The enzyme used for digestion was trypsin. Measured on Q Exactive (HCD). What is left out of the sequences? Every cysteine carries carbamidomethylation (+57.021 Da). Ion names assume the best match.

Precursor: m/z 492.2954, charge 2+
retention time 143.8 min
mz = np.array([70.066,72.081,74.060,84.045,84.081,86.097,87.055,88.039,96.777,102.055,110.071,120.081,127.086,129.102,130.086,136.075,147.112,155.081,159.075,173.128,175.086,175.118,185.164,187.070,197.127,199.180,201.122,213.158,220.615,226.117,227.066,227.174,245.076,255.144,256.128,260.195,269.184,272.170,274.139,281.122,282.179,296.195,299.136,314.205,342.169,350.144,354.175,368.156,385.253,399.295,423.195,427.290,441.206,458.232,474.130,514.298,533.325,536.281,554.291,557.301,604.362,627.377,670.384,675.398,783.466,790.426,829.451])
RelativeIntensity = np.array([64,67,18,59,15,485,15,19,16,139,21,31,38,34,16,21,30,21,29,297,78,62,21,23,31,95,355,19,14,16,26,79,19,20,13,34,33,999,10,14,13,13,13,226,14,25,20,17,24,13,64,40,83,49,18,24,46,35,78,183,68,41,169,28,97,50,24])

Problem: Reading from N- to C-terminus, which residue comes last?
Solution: Arginine [R].

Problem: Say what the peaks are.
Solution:
ion	m/z
y2	272.170
imm(L/I)	86.097
b2	201.122
a2	173.128
b3	314.205
y5	557.301
y6	670.384
y7	783.466
internal LL-CO	199.180
y4-NH3	441.206
internal LL	227.174
imm(V)	72.081
imm(P)	70.066
y1	175.118
y4	458.232
b4	427.290
internal AD-CO	159.075
internal AD	187.070
internal LV-CO	185.164
y2-NH3	255.144
internal LV	213.158
imm(D)	88.039
y4-H2O++	220.615
b3-H2O	296.195
a4	399.295

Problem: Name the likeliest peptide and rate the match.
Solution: SLLLVADPR
Confidence: 85%
Lower-ranked matches: SLLIVADPR 10%
The sequence fits with Ile and with Leu.